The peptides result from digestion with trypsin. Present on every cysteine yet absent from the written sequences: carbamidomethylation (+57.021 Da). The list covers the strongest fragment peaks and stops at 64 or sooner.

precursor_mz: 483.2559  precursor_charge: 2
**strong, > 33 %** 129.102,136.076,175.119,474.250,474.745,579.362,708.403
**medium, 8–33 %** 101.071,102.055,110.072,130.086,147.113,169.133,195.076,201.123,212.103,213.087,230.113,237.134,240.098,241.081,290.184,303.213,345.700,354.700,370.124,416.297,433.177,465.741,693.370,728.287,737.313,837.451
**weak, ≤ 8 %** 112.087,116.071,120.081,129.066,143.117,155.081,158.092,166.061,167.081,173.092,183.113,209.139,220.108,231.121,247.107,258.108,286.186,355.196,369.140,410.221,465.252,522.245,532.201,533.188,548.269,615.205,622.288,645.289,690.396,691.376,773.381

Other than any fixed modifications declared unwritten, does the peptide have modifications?
No, none to report.

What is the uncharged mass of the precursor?
That works out to 964.497 Da: (m/z − 1.00728) × 2.

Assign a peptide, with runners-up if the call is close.
1. QEEYIKR, probability 99%

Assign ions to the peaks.
101.071  a1+
102.055  immonium E
112.087  immonium R-NH3
136.076  immonium Y
158.092  y1-NH3+
175.119  y1+
230.113  a2+
240.098  b2-H2O+
241.081  b2-NH3+
258.108  b2+
286.186  y2-NH3+
290.184  y4++
303.213  y2+
345.700  y5-H2O++
369.140  b3-H2O+
370.124  b3-NH3+
410.221  y6-H2O++
416.297  y3+
474.250  precursor-H2O++
474.745  precursor-NH3++
532.201  b4-H2O+
533.188  b4-NH3+
579.362  y4+
645.289  b5-H2O+
690.396  y5-H2O+
691.376  y5-NH3+
708.403  y5+
773.381  b6-H2O+
837.451  y6+

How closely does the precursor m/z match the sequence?
Since the calculated m/z is 483.2562, the error works out to -0.6 ppm.

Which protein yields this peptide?
Fructose-bisphosphate aldolase A (Aldoa, P05064), residues 325 to 331; number of other genes with the same peptide: 2.

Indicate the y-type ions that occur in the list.
y1, y2, y3, y4, y5 and y6.